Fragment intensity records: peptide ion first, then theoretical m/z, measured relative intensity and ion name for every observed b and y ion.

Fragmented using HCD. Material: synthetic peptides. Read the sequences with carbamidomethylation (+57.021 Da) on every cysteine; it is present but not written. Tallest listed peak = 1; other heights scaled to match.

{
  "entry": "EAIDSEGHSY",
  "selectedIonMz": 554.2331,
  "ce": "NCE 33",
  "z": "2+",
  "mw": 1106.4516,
  "productMz": [182.081,201.087,269.113,314.171,397.651,406.172,454.193,463.194,592.236,679.268,794.295,907.379,978.416],
  "intensity": [0.041,0.393,0.046,0.018,0.009,0.176,0.030,0.246,0.141,0.474,1.000,0.258,0.040],
  "assignment": ["y1","b2","y2","b3","y7 2+","y3","y8 2+","y4","y5","y6","y7","y8","y9"]
}

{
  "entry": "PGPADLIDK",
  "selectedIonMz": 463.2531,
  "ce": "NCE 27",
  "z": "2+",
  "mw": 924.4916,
  "productMz": [147.113,155.081,262.140,375.224,386.216,438.198,488.308,551.282,603.335,664.366,674.372,771.425,779.393,828.446],
  "intensity": [0.621,0.585,0.260,0.126,1.000,0.200,0.271,0.152,0.204,0.135,0.237,0.824,0.171,0.943],
  "assignment": ["y1","b2","y2","y3","y7 2+","b5","y4","b6","y5","b7","y6","y7","b8","y8"]
}

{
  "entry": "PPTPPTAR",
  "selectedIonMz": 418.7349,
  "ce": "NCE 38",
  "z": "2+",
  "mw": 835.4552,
  "productMz": [175.119,195.113,222.632,271.158,296.160,347.204,444.257,541.309,642.357,739.410],
  "intensity": [0.369,0.149,0.075,0.715,0.076,0.041,0.487,1.000,0.225,0.590],
  "assignment": ["y1","b2","y4 2+","y5 2+","b3","y3","y4","y5","y6","y7"]
}